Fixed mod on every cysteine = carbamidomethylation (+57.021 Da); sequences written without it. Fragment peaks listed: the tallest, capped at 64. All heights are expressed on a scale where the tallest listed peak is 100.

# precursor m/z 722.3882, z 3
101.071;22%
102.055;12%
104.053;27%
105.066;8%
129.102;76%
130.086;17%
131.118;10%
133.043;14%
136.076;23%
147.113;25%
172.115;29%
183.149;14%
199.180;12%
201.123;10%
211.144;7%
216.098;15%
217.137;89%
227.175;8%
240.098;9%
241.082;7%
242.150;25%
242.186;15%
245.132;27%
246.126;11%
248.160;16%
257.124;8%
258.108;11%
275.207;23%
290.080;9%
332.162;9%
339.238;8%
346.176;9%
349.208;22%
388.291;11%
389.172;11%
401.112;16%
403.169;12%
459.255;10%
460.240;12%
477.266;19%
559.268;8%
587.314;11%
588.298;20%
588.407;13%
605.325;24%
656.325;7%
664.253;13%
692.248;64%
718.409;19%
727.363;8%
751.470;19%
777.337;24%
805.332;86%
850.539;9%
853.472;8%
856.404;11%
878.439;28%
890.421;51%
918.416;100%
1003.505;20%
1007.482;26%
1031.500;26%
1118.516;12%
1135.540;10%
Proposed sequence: MLSQPLKDSDAEVYSIIKK
P(correct): 99%
PTMs: none
Molecular formula: C96H161N23O31S
Calculated monoisotopic mass: 2164.1450 Da
Matched intensity: 32%
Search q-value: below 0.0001
Organism: Mus musculus
Stretches of unproven order: M1-L2, P5-E12, S15-I16
Annotated peaks: 217.137 is a2, 129.102 is y1-H2O, 245.132 is b2, 104.053 is M immonium, 147.113 is y1, 136.076 is Y immonium, 275.207 is y2, 101.071 is Q immonium, 751.470 is y6, 130.086 is y1-NH3, 588.407 is y5, 102.055 is E immonium, 388.291 is y3, 332.162 is b3, 850.539 is y7, 853.472 is y15++, 339.238 is internal PLK, 656.325 is internal PLKDSD
Looks chimeric with: MRDCELLLQECIQQTTK/3 at m/z 722.68, with 248.160 is y2, 349.208 is y3, 477.266 is y4, 605.325 is y5, 692.248 is b5, 718.409 is y6, 805.332 is b6, 878.439 is y7, 918.416 is b7, 1007.482 is y8, 1031.500 is b8, 1135.540 is y9

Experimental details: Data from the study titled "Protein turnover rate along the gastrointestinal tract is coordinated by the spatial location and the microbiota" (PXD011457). Organism of origin: Mus musculus. The sample: fraction: SAX fraction pH 3. The digest was prepared with trypsin. MS/MS fragmentation: HCD.